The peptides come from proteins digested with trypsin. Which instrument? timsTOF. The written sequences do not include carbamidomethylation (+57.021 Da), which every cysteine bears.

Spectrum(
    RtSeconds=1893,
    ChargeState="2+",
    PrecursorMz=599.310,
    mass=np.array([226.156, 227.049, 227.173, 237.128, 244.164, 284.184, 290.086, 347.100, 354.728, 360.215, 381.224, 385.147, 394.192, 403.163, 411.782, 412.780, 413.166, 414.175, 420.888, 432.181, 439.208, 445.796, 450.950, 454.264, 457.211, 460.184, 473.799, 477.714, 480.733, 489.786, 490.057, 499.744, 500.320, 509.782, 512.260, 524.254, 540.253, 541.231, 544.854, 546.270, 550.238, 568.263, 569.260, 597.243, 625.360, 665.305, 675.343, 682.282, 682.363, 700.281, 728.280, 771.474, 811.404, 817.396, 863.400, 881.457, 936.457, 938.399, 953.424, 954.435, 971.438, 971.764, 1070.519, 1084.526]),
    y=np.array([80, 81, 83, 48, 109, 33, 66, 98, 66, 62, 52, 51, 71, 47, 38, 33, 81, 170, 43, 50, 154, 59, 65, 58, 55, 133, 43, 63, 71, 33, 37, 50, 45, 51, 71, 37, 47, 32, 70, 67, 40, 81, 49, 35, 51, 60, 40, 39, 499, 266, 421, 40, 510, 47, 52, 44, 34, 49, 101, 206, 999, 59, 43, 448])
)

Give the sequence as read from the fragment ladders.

Charge 2+ and m/z 599.310 put the neutral mass of the precursor at 1196.605 Da.

y series, C-terminal end first, starting from the mass of water plus a proton (19.018):
y2 244.164: +225.146 = a mass that would fit K + P
y3 381.224: +137.060 = H
y4 512.260: +131.036 = M
y5 625.360: +113.100 = L/I
y6 682.363: +57.003 = G
y7 811.404: +129.041 = E
y8 971.438: +160.034 = C(+57.02)
y9 1084.526: +113.088 = L/I
From the last y ion to the whole peptide (MH+): 113.09 = L/I

b ions, from the N-terminus, starting at a proton (1.007):
b2 227.173: +226.166 = possibly L/I + L/I
b 817.396: +590.223 = unidentified residues
b 954.435: +137.039 = H
Difference between MH+ less water and the last b ion: 225.17 = a mass that would fit K + P

Partial sequence: LLCEGLMH(225.146 Da). Each L may be isoleucine.

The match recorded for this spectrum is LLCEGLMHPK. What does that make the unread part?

PK weighs 225.148, for the gap of 225.146.
Peptide mass: 1196.605 Da (calculated).

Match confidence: confident
Ions assigned:
y2: 244.164
y3: 381.224
y4: 512.260
y5: 625.360
y6: 682.363
y7: 811.404
y8: 971.438
y9: 1084.526
b2: 227.173
b7: 817.396
b8: 954.435
y2-18: 226.156
y8-18: 953.424
y8-17^2: 477.714
b8-18: 936.457
CEG internal: 347.100
LCE internal: 403.163
GLMH internal: 439.208
LCEG internal: 460.184